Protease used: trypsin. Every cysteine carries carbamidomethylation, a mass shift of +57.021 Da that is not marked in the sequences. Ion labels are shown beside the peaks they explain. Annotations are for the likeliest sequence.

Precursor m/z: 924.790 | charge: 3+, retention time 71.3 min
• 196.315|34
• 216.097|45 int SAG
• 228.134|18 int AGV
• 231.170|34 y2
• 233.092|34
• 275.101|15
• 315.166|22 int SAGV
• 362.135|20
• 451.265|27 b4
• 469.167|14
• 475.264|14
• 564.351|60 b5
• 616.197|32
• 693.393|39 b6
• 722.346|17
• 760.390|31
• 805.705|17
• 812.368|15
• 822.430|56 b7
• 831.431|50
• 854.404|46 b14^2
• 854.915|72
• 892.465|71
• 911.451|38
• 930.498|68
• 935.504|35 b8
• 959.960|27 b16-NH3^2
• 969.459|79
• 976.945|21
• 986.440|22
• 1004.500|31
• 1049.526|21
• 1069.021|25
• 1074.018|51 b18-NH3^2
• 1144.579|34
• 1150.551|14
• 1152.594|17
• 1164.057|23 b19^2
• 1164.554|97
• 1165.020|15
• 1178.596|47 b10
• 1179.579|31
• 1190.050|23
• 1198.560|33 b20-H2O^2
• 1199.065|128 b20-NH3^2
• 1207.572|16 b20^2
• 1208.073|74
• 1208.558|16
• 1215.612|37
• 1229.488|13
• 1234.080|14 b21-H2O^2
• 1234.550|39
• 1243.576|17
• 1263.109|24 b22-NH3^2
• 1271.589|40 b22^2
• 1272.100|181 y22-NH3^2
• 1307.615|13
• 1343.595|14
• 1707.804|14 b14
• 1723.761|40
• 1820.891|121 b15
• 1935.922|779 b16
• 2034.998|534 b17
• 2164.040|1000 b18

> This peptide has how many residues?
Length: 24 residues.

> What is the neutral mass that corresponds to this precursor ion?
2771.348 Da; that is (m/z − 1.00728) times 3.

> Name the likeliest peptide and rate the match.
1. LVTHLEELQDEREDIDVEYSAGVL, 0.99

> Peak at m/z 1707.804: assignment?
The ion at m/z 1707.804 is b14, corresponding to the first 14 residues (LVTHLEELQDERED), charge 1+.